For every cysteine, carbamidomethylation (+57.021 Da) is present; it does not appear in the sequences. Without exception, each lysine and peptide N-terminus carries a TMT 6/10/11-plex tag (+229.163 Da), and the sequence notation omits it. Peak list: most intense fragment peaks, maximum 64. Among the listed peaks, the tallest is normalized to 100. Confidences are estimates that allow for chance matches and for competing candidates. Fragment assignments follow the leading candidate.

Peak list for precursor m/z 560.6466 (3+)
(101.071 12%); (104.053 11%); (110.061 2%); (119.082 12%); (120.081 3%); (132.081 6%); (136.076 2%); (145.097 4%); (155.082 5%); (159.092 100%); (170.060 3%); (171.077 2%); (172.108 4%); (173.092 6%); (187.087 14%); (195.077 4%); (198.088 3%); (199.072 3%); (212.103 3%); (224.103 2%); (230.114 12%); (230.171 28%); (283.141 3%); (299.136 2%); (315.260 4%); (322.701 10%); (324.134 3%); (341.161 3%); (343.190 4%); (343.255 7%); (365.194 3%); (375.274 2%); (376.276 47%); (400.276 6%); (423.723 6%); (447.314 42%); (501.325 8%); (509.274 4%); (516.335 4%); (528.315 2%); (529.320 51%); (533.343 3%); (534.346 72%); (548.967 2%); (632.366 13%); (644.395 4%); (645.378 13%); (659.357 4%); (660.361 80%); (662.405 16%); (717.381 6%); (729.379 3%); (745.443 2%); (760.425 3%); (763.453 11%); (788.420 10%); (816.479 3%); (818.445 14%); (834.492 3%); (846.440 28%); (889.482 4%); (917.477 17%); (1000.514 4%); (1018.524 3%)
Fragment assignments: {"y1 +K": 376.276, "y2 +A": 447.314, "y3 +S": 534.346, "y4 +Q": 662.405, "y5 +T": 763.453, "y6 +A": 834.492, "b1 +L": 343.255, "b2 +G": 400.276, "b3 +E": 529.320, "b4 +M": 660.361, "b5 +W": 846.440, "b6 +A": 917.477, "b7 +T": 1018.524, "y3-H2O": 516.335, "y4-H2O": 644.395, "y4-NH3": 645.378, "y4-H2O 2+": 322.701, "y5-H2O": 745.443, "y6-H2O": 816.479, "b7-H2O": 1000.514, "a1": 315.260, "a3": 501.325, "a4": 632.366, "a5": 818.445, "a6": 889.482, "int. AT-CO": 145.097, "int. AT-H2O": 155.082, "int. AT": 173.092, "int. TQ-H2O": 212.103, "int. TQ": 230.114, "Imm-Q": 101.071, "Imm-M": 104.053, "Imm-W": 159.092, "intact tag": 230.171}
Sequence: LGEMWATQSAK (almost certain)
PTMs: only the fixed ones
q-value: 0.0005

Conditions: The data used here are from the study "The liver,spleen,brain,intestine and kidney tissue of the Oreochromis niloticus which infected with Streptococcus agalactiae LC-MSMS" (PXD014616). Taxonomy: Oreochromis niloticus niloticus. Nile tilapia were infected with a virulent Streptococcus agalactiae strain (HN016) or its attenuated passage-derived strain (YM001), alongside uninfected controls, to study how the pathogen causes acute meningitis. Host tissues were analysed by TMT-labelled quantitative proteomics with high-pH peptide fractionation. Peptides were produced with trypsin as the protease. The measurements used Q Exactive as the mass spectrometer and HCD for fragmentation.